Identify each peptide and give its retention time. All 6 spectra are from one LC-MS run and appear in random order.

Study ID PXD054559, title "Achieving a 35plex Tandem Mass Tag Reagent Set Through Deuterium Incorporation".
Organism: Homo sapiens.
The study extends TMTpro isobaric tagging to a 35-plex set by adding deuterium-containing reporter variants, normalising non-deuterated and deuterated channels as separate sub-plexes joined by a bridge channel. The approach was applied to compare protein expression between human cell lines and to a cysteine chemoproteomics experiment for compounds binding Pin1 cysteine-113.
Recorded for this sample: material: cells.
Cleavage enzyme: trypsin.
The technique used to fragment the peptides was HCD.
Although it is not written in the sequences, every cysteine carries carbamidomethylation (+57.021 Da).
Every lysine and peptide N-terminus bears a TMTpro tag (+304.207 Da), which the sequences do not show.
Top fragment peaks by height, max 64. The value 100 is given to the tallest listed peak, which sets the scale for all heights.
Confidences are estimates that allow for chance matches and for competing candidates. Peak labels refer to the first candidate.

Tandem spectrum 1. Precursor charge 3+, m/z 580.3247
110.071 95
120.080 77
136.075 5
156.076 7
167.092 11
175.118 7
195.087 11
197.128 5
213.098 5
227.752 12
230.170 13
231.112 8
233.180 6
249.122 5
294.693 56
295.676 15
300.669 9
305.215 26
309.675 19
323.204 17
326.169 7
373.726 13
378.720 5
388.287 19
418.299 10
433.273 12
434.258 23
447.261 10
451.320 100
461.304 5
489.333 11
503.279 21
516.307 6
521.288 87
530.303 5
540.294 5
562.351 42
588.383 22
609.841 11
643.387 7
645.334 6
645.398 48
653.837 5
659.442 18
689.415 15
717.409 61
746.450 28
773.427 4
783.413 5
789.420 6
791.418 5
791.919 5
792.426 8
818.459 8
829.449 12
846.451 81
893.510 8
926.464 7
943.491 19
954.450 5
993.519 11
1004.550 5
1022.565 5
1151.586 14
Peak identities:
* 110.07 = imm H
* 120.08 = imm F
* 167.09 = GH-CO internal
* 195.09 = GH internal
* 197.13 = PV internal
* 231.11 = FT-H2O internal
* 249.12 = FT internal
* 294.69 = y2++
* 305.22 = whole tag
* 323.20 = y3++
* 326.17 = PVE internal
* 373.73 = y4++
* 434.26 = b1
* 447.26 = y5++
* 451.32 = y1
* 503.28 = b2-H2O
* 521.29 = b2
* 588.38 = y2
* 609.84 = y8++
* 645.40 = y3
* 689.42 = a4
* 717.41 = b4
* 746.45 = y4
* 818.46 = a5
* 846.45 = b5
* 893.51 = y5
* 993.52 = b6
* 1004.55 = y6-H2O
* 1022.57 = y6
* 1151.59 = b8
Call: ESPVEFTGHK [very high]
Recorded at 38.3 min

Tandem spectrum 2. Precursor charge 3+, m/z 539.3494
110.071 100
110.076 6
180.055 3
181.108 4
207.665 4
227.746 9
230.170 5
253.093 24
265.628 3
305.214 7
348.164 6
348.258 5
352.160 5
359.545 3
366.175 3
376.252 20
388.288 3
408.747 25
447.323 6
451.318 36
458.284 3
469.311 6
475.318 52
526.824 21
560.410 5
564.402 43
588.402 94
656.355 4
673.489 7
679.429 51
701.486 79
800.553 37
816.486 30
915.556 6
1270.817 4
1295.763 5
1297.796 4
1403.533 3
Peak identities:
* 110.07 = imm H
* 253.09 = HD internal
* 305.21 = whole tag
* 348.26 = a1
* 352.16 = VHD internal
* 366.18 = HDI internal
* 376.25 = b1
* 408.75 = y4++
* 447.32 = a2
* 451.32 = y1
* 458.28 = y5++
* 469.31 = b6++
* 475.32 = b2
* 526.82 = b7++
* 560.41 = a3
* 564.40 = y2
* 588.40 = b3
* 673.49 = a4
* 679.43 = y3
* 701.49 = b4
* 800.55 = b5
* 816.49 = y4
* 915.56 = y5
Call: AVILVHDIK [very high]
Recorded at 64.1 min

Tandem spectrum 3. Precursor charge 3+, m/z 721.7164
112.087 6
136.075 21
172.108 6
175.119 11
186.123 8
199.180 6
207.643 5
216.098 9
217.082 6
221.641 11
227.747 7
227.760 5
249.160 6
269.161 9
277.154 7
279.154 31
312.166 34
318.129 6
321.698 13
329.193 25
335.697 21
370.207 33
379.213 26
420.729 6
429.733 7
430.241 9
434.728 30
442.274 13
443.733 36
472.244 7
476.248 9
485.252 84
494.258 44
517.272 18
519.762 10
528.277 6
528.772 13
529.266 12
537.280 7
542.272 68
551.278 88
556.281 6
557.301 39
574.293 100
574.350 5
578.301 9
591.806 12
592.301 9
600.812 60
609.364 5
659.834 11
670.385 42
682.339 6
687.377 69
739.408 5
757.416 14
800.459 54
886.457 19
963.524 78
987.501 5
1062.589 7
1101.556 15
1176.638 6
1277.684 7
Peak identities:
* 112.09 = imm R-NH3
* 136.08 = imm Y
* 175.12 = y1
* 216.10 = TN internal
* 217.08 = SE internal
* 221.64 = b1++
* 249.16 = YL-CO internal
* 277.15 = YL internal
* 279.15 = b2++
* 312.17 = y3-NH3
* 318.13 = SET internal
* 329.19 = y3
* 335.70 = b3++
* 370.21 = b4-H2O++
* 379.21 = b4++
* 430.24 = y4
* 434.73 = b5-H2O++
* 442.27 = b1
* 443.73 = b5++
* 485.25 = b6-H2O++
* 494.26 = b6++
* 517.27 = y5
* 542.27 = b7-H2O++
* 551.28 = b7++
* 556.28 = y6-H2O
* 557.30 = b2
* 574.29 = y6
* 591.81 = b8-H2O++
* 592.30 = b8-NH3++
* 600.81 = b8++
* 670.39 = b3
* 682.34 = b9++
* 687.38 = y7
* 739.41 = b4-H2O
* 757.42 = b4
* 800.46 = y8
* 886.46 = b5
* 963.52 = y9
* 987.50 = b6
* 1062.59 = y10
* 1101.56 = b7
* 1176.64 = y11
* 1277.68 = y12
Call: HDLSETNVYLIGSTPGR [very high]
Recorded at 53.6 min

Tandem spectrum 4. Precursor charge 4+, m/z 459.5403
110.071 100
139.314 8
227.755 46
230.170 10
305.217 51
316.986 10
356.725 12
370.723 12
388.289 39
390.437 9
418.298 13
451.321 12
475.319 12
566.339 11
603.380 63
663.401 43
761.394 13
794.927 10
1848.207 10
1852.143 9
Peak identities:
* 110.07 = imm H
* 305.22 = whole tag
* 370.72 = b4++
* 418.30 = b1
* 451.32 = y1
* 475.32 = b2
* 603.38 = b3
* 663.40 = y3
Call: IGQHKPDK [very high]
Recorded at 21.2 min

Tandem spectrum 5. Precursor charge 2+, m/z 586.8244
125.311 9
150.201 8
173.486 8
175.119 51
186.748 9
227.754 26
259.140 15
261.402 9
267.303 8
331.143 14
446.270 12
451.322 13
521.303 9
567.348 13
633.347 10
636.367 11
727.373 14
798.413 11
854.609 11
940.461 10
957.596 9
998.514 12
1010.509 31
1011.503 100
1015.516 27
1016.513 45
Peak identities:
* 175.12 = y1
* 259.14 = y2-NH3
* 331.14 = VCA internal
* 446.27 = y4
* 567.35 = b2
* 727.37 = b3
* 798.41 = b4
* 998.51 = b6
Call: YVCAVTR [high]
Recorded at 25.0 min

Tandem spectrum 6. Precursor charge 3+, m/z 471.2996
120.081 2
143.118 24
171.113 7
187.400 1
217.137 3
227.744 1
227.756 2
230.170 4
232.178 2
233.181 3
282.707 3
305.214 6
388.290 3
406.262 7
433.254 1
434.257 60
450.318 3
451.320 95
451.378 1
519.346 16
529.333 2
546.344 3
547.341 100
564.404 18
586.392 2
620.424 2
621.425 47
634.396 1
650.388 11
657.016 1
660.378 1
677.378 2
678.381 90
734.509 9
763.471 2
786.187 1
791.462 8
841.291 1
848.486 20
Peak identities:
* 143.12 = LG-CO internal
* 171.11 = LG internal
* 282.71 = y2++
* 305.21 = whole tag
* 406.26 = a1
* 434.26 = b1
* 451.32 = y1
* 519.35 = a2
* 529.33 = b2-H2O
* 547.34 = b2
* 564.40 = y2
* 621.43 = y3
* 650.39 = a3
* 660.38 = b3-H2O
* 678.38 = b3
* 734.51 = y4
* 763.47 = a4
* 791.46 = b4
* 848.49 = b5
Call: EIMLGLK [very high]
Recorded at 74.4 min